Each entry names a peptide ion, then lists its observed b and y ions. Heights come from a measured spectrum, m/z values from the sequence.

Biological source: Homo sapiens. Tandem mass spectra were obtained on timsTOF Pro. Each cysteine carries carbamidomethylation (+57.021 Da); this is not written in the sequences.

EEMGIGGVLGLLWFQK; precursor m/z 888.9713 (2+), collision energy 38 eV
259.092,100 b2
390.133,28 b3
422.240,48 y3
447.154,13 b4
560.238,43 b5
608.319,60 y4
617.260,12 b6
721.403,24 y5
773.350,30 b8
834.487,28 y6
886.434,22 b9
891.509,28 y7
943.455,16 b10
1004.593,69 y8
1056.539,11 b11
1160.683,23 y10
1169.623,21 b12
1217.704,19 y11
1387.810,21 y13

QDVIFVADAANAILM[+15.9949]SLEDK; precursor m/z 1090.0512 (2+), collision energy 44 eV
343.161,79 b3
603.314,68 b5
702.382,98 b6
773.419,97 b7
964.502,100 y8
1035.539,47 y9

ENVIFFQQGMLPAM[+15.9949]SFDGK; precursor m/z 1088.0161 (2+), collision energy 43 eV
244.093,64 b2
343.161,63 b3
456.245,67 b4
466.230,100 y4
553.262,69 y5
603.314,44 b5
700.297,46 y6
750.382,86 b6
868.387,75 y8
981.471,76 y9
1006.499,18 b8
1112.511,27 y10
1169.533,66 y11
1194.561,41 b10
1297.592,38 y12
1307.645,37 b11

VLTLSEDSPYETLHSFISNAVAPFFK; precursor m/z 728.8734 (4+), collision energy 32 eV
609.340,42 y5
758.393,88 b7
845.425,100 b8
893.488,44 y8
910.441,51 b16^2
1135.560,79 y20^2

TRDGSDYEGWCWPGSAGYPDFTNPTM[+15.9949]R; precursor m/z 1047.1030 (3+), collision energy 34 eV
520.255,49 y4
547.750,54 y9^2
584.239,56 b10^2
657.793,66 y11^2
735.345,41 y6
757.294,72 b12^2
813.865,46 y15^2
882.414,68 y7
906.904,61 y16^2
941.876,67 b17^2
981.391,75 b9
1023.408,54 b18^2
1094.494,31 y9
1202.982,100 b21^2

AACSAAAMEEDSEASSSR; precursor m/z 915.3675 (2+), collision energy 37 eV
303.112,16 b3
390.144,51 b4
436.215,31 y4
461.181,47 b5
532.218,42 b6
603.255,100 b7
734.296,20 b8
838.354,59 y8
863.339,50 b9
967.396,40 y9
1096.439,40 y10
1227.479,41 y11
1298.516,37 y12
1440.591,17 y14

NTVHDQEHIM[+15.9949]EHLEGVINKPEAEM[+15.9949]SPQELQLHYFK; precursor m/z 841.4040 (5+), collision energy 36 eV
457.245,79 y3
594.303,90 y4
651.846,85 y10^2
695.362,94 y11^2
707.388,46 y5
744.320,49 b12^2
835.446,72 y6
865.384,30 b14^2
948.530,35 y7
981.967,92 y16^2
1121.039,57 b19^2
1159.578,57 y19^2
1209.112,100 y20^2
1302.684,75 y10

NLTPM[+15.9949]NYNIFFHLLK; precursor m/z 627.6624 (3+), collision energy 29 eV
373.281,42 y3
510.340,28 y4
573.270,53 b5
597.837,52 y9^2
657.408,14 y5
776.903,100 y12^2
804.477,91 y6
827.427,47 y13^2
917.561,37 y7

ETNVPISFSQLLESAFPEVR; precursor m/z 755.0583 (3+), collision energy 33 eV
403.230,38 y3
500.283,70 y4
647.351,39 y5
654.346,100 b6
718.388,80 y6
805.415,44 y14^2
805.420,50 y7
934.463,89 y8
1047.547,21 y9
1329.705,8 b12

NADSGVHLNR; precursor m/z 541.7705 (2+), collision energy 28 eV
301.114,52 b3
388.146,36 b4
402.246,100 y3
445.168,41 b5
539.305,46 y4
544.236,37 b6
638.373,41 y5
681.295,32 b7
695.395,35 y6
782.427,45 y7
794.379,60 b8
897.454,86 y8
908.422,28 b9
968.491,15 y9

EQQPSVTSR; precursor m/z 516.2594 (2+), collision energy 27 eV
386.167,36 b3
549.299,42 y5
646.352,100 y6
669.320,30 b6
774.410,11 y7

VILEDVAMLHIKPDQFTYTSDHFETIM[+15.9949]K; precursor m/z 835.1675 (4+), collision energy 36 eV
213.160,73 b2
294.148,79 y2
326.244,87 b3
455.286,38 b4
461.229,15 y7^2
508.280,100 y4
570.313,27 b5
612.782,99 y10^2
637.323,70 y5
669.382,51 b6
681.894,57 b12^2
740.419,66 b7
744.837,60 y12^2
784.391,31 y6
871.459,96 b8
882.401,58 y14^2
921.450,55 y7
984.543,44 b9
988.441,48 y16^2
1036.477,58 y8
1052.488,31 y17^2
1109.030,39 y18^2
1123.509,58 y9
1177.560,45 y19^2
1224.557,43 y10
1387.620,34 y11

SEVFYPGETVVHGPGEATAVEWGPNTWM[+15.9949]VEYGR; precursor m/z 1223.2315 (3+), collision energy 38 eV
395.204,100 y3
463.219,52 b4
524.246,76 y4
623.315,44 y5
723.335,48 b6
756.340,68 y12^2
770.350,75 y6
956.429,64 y7
1014.489,28 b20^2
1172.050,48 b22^2
1200.561,49 b23^2